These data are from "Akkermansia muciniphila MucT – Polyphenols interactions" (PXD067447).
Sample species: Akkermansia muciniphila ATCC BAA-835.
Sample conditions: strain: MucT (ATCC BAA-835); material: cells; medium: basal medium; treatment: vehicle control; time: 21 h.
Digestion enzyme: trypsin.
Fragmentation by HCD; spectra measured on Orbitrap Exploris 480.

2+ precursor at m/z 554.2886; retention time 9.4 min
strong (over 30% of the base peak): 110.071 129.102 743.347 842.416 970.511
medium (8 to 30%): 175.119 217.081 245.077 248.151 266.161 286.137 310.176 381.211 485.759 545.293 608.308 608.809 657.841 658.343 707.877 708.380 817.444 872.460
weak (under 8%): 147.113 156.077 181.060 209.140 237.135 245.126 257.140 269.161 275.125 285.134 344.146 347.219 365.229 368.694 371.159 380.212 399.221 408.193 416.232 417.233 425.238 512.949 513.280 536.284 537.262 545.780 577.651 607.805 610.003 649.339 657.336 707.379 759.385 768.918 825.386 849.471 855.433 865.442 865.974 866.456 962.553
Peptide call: HKVGNSFYR (0.99)
Theoretical neutral mass: 1106.5621 Da; Intensity explained: 45%; Bond coverage: 4 of 8; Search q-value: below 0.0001; Protein match: Methionine aminopeptidase (map, B2UQN2); Position in protein: 54-62; Order not shown by the fragments: G4-Y8
Fragment annotation: [(110.071, "imm(H)"), (175.119, "y1"), (248.151, "b2-H2O"), (266.161, "b2"), (347.219, "b3-H2O"), (365.229, "b3"), (485.759, "y8++"), (545.780, "parent-NH3++"), (743.347, "y6"), (825.386, "y7-NH3"), (842.416, "y7"), (970.511, "y8")]